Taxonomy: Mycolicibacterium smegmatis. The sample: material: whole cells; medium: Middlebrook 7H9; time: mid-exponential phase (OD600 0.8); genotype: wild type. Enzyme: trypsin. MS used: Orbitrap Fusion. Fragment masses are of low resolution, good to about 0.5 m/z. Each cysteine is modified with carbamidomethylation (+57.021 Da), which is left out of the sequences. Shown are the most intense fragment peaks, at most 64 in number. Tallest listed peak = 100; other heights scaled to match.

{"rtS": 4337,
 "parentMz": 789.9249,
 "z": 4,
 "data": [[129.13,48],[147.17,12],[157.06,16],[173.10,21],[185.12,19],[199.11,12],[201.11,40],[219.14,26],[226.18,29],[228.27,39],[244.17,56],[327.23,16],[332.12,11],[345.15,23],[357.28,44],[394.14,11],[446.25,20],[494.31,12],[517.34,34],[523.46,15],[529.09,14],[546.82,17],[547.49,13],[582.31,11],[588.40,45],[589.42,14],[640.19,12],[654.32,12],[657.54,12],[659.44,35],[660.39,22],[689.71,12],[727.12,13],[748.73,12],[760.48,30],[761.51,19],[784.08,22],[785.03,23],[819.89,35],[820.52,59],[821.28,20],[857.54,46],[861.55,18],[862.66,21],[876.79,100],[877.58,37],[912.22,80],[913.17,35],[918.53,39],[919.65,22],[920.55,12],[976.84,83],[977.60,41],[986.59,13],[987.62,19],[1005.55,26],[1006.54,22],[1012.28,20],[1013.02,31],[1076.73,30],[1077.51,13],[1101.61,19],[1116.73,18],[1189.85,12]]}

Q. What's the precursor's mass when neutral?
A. M = (m/z − 1.00728) × 4 = 3155.670 Da.

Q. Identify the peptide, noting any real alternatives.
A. VKEPKPSKLDLFNAALAEAESGTTAAATTPK - 0.99

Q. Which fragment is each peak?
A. 147.17 y1 | 244.17 y2 | 345.15 y3 | 446.25 y4 | 517.34 y5 | 588.40 y6 | 659.44 y7 | 760.48 y8 | 861.55 y9 | 918.53 y10 | 1005.55 y11 | 228.27 b2 | 357.28 b3 | 582.31 b5 | 819.89 b15 2+ | 876.79 b16 2+ | 912.22 b17 2+ | 976.84 b18 2+ | 1012.28 b19 2+ | 1076.73 b20 2+ | 857.54 b25 3+ | 129.13 y1-H2O | 226.18 y2-H2O | 327.23 y3-H2O | 987.62 y11-H2O | 589.42 y6 M+1 | 919.65 y10 M+1

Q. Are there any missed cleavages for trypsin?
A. The chain stayed uncut after K2 and K8, which makes 2.